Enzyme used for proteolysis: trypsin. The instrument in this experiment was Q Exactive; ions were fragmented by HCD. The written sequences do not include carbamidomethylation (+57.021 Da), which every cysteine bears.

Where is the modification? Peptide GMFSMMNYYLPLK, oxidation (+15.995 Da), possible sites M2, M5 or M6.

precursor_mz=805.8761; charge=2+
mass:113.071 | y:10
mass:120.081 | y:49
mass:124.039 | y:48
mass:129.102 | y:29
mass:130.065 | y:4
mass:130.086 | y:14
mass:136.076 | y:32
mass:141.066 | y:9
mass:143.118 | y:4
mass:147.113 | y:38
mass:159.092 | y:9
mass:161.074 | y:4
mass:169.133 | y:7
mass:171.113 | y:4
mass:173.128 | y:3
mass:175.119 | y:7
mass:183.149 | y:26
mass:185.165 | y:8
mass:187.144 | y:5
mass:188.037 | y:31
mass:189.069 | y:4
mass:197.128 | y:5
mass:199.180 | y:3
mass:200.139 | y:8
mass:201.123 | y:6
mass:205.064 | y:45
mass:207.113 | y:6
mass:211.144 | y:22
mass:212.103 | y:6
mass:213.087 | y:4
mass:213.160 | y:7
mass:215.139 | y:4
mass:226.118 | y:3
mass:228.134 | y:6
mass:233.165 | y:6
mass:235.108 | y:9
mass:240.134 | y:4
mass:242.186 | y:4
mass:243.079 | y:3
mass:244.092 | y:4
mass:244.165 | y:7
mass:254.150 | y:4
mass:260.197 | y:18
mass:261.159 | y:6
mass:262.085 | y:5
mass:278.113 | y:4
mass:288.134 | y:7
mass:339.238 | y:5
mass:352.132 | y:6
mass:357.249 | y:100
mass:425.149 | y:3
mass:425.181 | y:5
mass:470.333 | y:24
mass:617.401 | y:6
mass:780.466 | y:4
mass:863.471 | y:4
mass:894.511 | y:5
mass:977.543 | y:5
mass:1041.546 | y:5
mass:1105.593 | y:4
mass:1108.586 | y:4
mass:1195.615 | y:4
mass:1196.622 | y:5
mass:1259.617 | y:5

The modification is located at M2, i.e. GM[Oxidation]FSMMNYYLPLK. Localization to M2 is in line with b2 at 205.064, b3 at 352.132 and y10 at 1259.617; localization to M5 is not. On the basis of b2 at 205.064, b3 at 352.132 and y8 at 1041.546, the site that fits is M2, not M6.

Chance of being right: 99%
Marked peaks:
- 120.081: Imm-F
- 129.102: y1-H2O
- 130.086: y1-NH3
- 136.076: Imm-Y
- 141.066: b2-CH4SO
- 147.113: y1
- 183.149: LP-CO internal
- 205.064: b2
- 207.113: FS-CO internal
- 211.144: LP internal
- 235.108: FS internal
- 242.186: y2-H2O
- 260.197: y2
- 278.113: NY internal
- 288.134: b3-CH4SO
- 339.238: y3-H2O
- 352.132: b3
- 357.249: y3
- 470.333: y4
- 1041.546: y8
- 1259.617: y10